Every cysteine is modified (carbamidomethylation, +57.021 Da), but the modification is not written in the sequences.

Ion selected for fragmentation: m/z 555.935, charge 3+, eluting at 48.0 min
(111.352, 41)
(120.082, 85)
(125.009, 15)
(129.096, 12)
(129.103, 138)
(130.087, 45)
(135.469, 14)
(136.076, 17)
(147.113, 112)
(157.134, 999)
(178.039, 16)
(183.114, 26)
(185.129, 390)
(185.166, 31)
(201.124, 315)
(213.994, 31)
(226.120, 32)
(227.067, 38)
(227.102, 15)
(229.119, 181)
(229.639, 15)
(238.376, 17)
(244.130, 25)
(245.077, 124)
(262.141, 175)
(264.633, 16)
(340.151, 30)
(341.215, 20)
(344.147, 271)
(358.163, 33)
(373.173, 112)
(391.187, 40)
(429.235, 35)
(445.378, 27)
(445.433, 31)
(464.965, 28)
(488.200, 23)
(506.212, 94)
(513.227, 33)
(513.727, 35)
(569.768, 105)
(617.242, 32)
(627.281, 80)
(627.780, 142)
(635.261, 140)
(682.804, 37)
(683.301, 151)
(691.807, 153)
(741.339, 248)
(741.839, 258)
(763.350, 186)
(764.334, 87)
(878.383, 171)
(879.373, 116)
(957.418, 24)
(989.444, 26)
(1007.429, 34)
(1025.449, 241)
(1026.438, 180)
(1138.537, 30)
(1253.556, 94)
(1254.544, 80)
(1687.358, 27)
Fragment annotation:
147.113 → y1
262.141 → y2
391.187 → y3
506.212 → y4
635.261 → y5
763.350 → y6
878.383 → y7
1025.449 → y8
513.227 → y8^2+
1138.537 → y9
569.768 → y9^2+
1253.556 → y10
627.281 → y10^2+
691.807 → y11^2+
741.339 → y12^2+
185.129 → b2
129.103 → y1-H2O
130.087 → y1-NH3
244.130 → y2-H2O
373.173 → y3-H2O
488.200 → y4-H2O
617.242 → y5-H2O
1007.429 → y8-H2O
682.804 → y11-H2O^2+
683.301 → y11-NH3^2+
157.134 → a2
201.124 → internal VE-CO
227.067 → internal ED-H2O
229.119 → internal VE
245.077 → internal ED
340.151 → internal EDI-H2O
344.147 → internal VED
358.163 → internal EDI
120.082 → imm(F)
513.727 → y8^2+ iso1
741.839 → y12^2+ iso1
Interpretation: ALVEDIFDKEDEDK, probability 99%
Mods: none
Molecular formula: C72H112N16O29
Bonds covered: 12 of 13
From protein: Peptidyl-prolyl cis-trans isomerase FKBP14 (FKBP14, Q9NWM8)
Position in protein: 182-195

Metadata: Origin (species): Homo sapiens. Fragmentation mode: HCD.